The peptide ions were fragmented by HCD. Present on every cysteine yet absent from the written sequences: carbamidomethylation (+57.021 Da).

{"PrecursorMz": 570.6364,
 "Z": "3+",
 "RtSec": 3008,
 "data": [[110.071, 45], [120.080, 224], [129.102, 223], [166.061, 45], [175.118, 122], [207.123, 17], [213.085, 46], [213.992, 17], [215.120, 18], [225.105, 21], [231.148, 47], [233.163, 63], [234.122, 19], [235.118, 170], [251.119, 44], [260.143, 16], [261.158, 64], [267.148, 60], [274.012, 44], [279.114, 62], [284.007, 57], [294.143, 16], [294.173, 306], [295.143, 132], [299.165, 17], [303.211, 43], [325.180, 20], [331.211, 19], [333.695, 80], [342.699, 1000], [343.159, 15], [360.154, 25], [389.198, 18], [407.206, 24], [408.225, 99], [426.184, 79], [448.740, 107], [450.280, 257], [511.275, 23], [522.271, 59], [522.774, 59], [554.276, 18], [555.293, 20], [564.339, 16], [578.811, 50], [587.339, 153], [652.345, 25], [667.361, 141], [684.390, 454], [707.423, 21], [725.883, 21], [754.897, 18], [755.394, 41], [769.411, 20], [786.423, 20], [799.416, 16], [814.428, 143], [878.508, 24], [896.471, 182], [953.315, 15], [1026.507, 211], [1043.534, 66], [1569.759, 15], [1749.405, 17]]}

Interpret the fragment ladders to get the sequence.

Precursor (3+) at m/z 570.6364: neutral mass 1708.887 Da.

y series, C-terminal end first, starting from the mass of water plus a proton (19.018):
y1 175.118: +156.100 = R
y2 303.211: +128.093 = K
y3 450.280: +147.069 = F
y4 587.339: +137.059 = H
y5 684.390: +97.051 = P
y6 799.416: +115.026 = D
y7 896.471: +97.055 = P
y8 1043.534: +147.063 = F
Last y -> MH+ (whole peptide): 666.36 = a stretch of undetermined residues

The b ions, taken from the N-terminus, build up from a proton (1.007):
b2 260.143: +259.136 = tentatively K + M, order unknown
b3 407.206: +147.063 = F
b4 554.276: +147.070 = F
b5 667.361: +113.085 = L/I
b6 814.428: +147.067 = F
b8 1026.507: +212.079 = tentatively D + P, order unknown

That gives {259.136}FFLFPDPHFKR; these steps do not settle the rest. Read L as L or I.

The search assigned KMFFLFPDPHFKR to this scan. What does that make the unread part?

The gap of 259.136 is KM, calculated 259.135.
Whole peptide: calculated 1708.891 Da, measured 1708.887.

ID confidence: high
Fragment assignments: 342.699 = y5^2 | 684.390 = y5 | 294.173 = y4^2 | 450.280 = y3 | 120.080 = immonium F | 1026.507 = b8 | 896.471 = y7 | 235.118 = internal PH | 587.339 = y4 | 814.428 = b6 | 667.361 = b5 | 295.143 = internal FF | 175.118 = y1 | 448.740 = y7^2 | 408.225 = internal FFL | 426.184 = internal MFF | 1043.534 = y8 | 261.158 = internal FL | 233.163 = internal FL-CO | 279.114 = internal MF | 267.148 = internal FF-CO | 522.774 = y8^2 isotope | 522.271 = y8^2 | 578.811 = y9^2 | 213.085 = internal PD | 110.071 = immonium H | 251.119 = internal MF-CO | 303.211 = y2 | 360.154 = internal FPD | 652.345 = y10^2 | 407.206 = b3 | 725.883 = y11^2 | 325.180 = b5-H2O^2 | 555.293 = internal FFLF | 389.198 = b3-H2O | 554.276 = b4 | 207.123 = internal PH-CO | 260.143 = b2 | 799.416 = y6